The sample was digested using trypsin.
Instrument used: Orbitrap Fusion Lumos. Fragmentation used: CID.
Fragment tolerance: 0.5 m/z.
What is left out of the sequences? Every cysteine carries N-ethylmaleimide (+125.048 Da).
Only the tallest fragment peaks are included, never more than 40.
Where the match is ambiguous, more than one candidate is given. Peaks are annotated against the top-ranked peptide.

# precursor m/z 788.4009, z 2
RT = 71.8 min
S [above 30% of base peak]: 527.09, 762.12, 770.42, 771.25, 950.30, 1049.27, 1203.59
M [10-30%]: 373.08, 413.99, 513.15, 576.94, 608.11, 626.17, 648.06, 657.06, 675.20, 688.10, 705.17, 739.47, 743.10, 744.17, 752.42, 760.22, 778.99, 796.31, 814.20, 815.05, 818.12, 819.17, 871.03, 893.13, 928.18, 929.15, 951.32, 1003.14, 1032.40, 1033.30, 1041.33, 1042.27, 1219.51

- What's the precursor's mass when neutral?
  Using (m/z − 1.00728) × 2, the mass is 1574.787 Da.

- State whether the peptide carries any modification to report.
  The answer is no.

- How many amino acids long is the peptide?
  Residue count: 17.

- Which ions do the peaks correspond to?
    373.08 y3
  576.94 y5
  648.06 y6
  705.17 y7
  762.12 y8
  893.13 y9
  950.30 y10
  1049.27 y11
  1219.51 y13
  413.99 b5
  527.09 b6
  626.17 b7
  814.20 b9
  928.18 b11
  1203.59 b14
  688.10 y7-NH3
  1032.40 y11-NH3
  608.11 b7-H2O
  796.31 b9-H2O
  951.32 y10 13C

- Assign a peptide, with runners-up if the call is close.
  IGDAGIVGMGGAGFPTR
ID confidence: 0.99